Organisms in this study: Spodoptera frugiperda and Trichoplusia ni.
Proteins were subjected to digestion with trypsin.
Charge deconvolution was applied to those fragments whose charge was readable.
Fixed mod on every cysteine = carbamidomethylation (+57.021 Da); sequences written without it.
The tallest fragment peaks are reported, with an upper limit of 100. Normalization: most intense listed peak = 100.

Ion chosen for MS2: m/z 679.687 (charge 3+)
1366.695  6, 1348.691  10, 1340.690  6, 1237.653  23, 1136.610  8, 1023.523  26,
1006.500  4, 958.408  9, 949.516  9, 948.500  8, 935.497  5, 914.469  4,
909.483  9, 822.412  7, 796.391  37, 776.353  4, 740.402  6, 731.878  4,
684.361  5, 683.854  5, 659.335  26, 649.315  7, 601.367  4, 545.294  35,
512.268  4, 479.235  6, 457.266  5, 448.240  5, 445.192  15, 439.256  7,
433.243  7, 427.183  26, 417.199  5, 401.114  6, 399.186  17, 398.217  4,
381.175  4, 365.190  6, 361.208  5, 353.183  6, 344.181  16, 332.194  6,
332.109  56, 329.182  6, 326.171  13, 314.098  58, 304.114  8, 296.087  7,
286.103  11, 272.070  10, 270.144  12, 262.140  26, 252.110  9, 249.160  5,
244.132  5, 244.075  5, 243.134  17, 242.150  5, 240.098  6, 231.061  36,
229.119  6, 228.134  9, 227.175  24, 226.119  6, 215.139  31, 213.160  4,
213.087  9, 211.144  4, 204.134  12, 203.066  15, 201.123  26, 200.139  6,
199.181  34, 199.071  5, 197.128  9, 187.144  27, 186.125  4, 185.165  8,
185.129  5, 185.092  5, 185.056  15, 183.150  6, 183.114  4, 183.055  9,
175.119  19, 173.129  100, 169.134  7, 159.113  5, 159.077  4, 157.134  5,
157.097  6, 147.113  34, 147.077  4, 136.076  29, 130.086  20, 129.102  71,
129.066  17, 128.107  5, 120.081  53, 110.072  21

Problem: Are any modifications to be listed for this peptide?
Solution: Modifications to report: none.

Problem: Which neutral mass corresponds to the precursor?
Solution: 2036.039 Da, which is the difference m/z − 1.00728 multiplied by 3.

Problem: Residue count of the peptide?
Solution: Number of residues: 18.

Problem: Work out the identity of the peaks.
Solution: 147.113 y1; 262.140 y2; 361.208 y3; 448.240 y4; 545.294 y5; 659.335 y6; 796.391 y7; 909.483 y8; 1023.523 y9; 512.268 y9^2+; 1136.610 y10; 1237.653 y11; 1366.695 y12; 683.854 y12^2+; 740.402 y13^2+; 231.061 b2; 332.109 b3; 445.192 b4; 129.102 y1-18; 130.086 y1-17; 244.132 y2-18; 344.181 y3-17; 1006.500 y9-17; 1348.691 y12-18; 731.878 y13-17^2+; 314.098 b3-18; 427.183 b4-18; 203.066 a2; 304.114 a3; 417.199 a4; 329.182 TIN internal; 399.186 PSVD internal; 457.266 IIET internal; 479.235 NIHN internal; 110.072 immonium H; 684.361 y12^2+ iso1

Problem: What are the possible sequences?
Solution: DDTLIIETINIHNPSVDK
Confidence: near certain, 99%

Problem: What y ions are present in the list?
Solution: y1, y2, y3, y4, y5, y6, y7, y8, y9, y10, y11, y12 and y13.